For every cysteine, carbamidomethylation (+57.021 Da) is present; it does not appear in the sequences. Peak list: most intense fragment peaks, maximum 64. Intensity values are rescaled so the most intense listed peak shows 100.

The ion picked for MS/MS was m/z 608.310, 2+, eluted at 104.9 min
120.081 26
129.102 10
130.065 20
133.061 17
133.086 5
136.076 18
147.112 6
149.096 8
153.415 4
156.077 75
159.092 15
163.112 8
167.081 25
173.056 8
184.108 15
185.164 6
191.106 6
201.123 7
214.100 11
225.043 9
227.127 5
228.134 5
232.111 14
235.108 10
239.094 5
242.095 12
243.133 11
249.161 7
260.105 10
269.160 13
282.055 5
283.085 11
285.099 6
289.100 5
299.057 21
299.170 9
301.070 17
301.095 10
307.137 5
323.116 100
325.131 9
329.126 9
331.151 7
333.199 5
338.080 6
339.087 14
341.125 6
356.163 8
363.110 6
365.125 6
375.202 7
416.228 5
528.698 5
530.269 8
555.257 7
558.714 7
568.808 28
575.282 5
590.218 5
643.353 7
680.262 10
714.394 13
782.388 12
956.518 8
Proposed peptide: QMLEALNFLH, secure, 99%
Mods: none
Formula: C55H86N14O15S
Calculated mass: 1214.6118 Da
Share of listed intensity explained: 30%
Cleavages seen: 7 of 9
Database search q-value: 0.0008
Protein match: Serine/threonine-protein kinase 10 (STK10, O94804)
Position in protein: 140-149
Organism: Homo sapiens
Specificity: one end was not made by the enzyme
Residues the ladder does not order: Q1-M2, L3-E4
Ions assigned:
mz,ion
156.077,y1
120.081,imm. F
232.111,a2
269.160,y2
714.394,y6
782.388,b7-H2O
242.095,b2-H2O
260.105,b2
299.170,internal ALN
956.518,y8
530.269,y4
356.163,b3-NH3
555.257,b5-H2O
375.202,internal LNF
643.353,y5
416.228,y3

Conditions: The sample derives from Homo sapiens. Sample details: strain: hTERT ipn02.3 2lambda Schwann cell line; material: cultured Schwann cells; genotype: NF2 knockout; clone: NF2 knockout clone 3; medium: DMEM with 10% fetal bovine serum; extract: multiplexed kinase inhibitor bead (MIB) enrichment. The proteins had been digested by trypsin. Acquisition: HCD on Q Exactive HF.